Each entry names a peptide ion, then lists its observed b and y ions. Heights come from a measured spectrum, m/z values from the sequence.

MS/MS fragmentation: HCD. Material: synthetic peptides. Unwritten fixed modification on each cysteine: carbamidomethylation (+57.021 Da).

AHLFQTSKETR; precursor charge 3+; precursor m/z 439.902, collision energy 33
-----
mz:175.119; y:16; ion:y1
mz:209.103; y:100; ion:b2
mz:267.156; y:6; ion:y4(2+)
mz:276.167; y:42; ion:y2
mz:299.161; y:2; ion:b5(2+)
mz:310.672; y:5; ion:y5(2+)
mz:322.187; y:27; ion:b3
mz:361.196; y:6; ion:y6(2+)
mz:405.209; y:36; ion:y3
mz:425.225; y:12; ion:y7(2+)
mz:469.256; y:9; ion:b4
mz:498.759; y:33; ion:y8(2+)
mz:533.304; y:29; ion:y4
mz:555.301; y:29; ion:y9(2+)
mz:597.314; y:6; ion:b5
mz:620.336; y:38; ion:y5
mz:623.831; y:4; ion:y10(2+)
mz:698.362; y:2; ion:b6
mz:721.384; y:50; ion:y6
mz:849.442; y:30; ion:y7
mz:996.511; y:8; ion:y8
-----

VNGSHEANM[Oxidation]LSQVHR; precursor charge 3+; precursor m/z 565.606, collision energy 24
-----
mz:175.119; y:18; ion:y1
mz:214.119; y:24; ion:b2
mz:312.178; y:24; ion:y2
mz:313.672; y:12; ion:y5(2+)
mz:405.180; y:12; ion:b8(2+)
mz:411.246; y:24; ion:y3
mz:478.698; y:53; ion:b9(2+)
mz:535.240; y:12; ion:b10(2+)
mz:539.305; y:41; ion:y4
mz:578.756; y:12; ion:b11(2+)
mz:626.337; y:100; ion:y5
mz:669.323; y:35; ion:y11(2+)
mz:712.839; y:18; ion:y12(2+)
mz:739.421; y:24; ion:y6
mz:741.349; y:76; ion:y13(2+)
mz:760.849; y:18; ion:b14(2+)
mz:798.371; y:59; ion:y14(2+)
mz:809.354; y:12; ion:b8
mz:956.389; y:18; ion:b9
-----

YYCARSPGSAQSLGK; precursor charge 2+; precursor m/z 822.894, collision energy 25
-----
mz:147.113; y:21; ion:y1
mz:204.134; y:100; ion:y2
mz:317.218; y:39; ion:y3
mz:404.250; y:52; ion:y4
mz:487.165; y:17; ion:b3
mz:532.309; y:18; ion:y5
mz:603.346; y:12; ion:y6
mz:621.272; y:21; ion:b11(2+)
mz:659.830; y:42; ion:y13(2+)
mz:664.788; y:40; ion:b12(2+)
mz:714.303; y:24; ion:b5
mz:721.330; y:18; ion:b13(2+)
mz:741.362; y:14; ion:y14(2+)
mz:749.841; y:19; ion:b14(2+)
mz:801.335; y:44; ion:b6
mz:844.452; y:42; ion:y9
mz:931.484; y:34; ion:y10
mz:955.409; y:12; ion:b8
mz:1042.441; y:19; ion:b9
mz:1087.585; y:11; ion:y11
mz:1113.478; y:30; ion:b10
mz:1158.623; y:11; ion:y12
mz:1241.537; y:50; ion:b11
mz:1318.653; y:17; ion:y13
mz:1328.569; y:46; ion:b12
mz:1441.653; y:90; ion:b13
mz:1498.674; y:42; ion:b14
-----

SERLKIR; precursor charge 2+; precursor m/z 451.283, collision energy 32
-----
mz:175.119; y:100; ion:y1
mz:217.082; y:9; ion:b2
mz:288.203; y:7; ion:y2
mz:343.245; y:17; ion:y5(2+)
mz:364.227; y:2; ion:b6(2+)
mz:373.183; y:6; ion:b3
mz:407.767; y:2; ion:y6(2+)
mz:416.298; y:9; ion:y3
mz:486.267; y:1; ion:b4
mz:529.382; y:16; ion:y4
mz:614.362; y:46; ion:b5
mz:727.446; y:29; ion:b6
-----

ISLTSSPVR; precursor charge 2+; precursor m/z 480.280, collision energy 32
-----
mz:175.119; y:6; ion:y1
mz:201.123; y:30; ion:b2
mz:371.240; y:8; ion:y3
mz:458.272; y:14; ion:y4
mz:545.304; y:60; ion:y5
mz:646.352; y:100; ion:y6
mz:759.436; y:75; ion:y7
mz:846.468; y:88; ion:y8
-----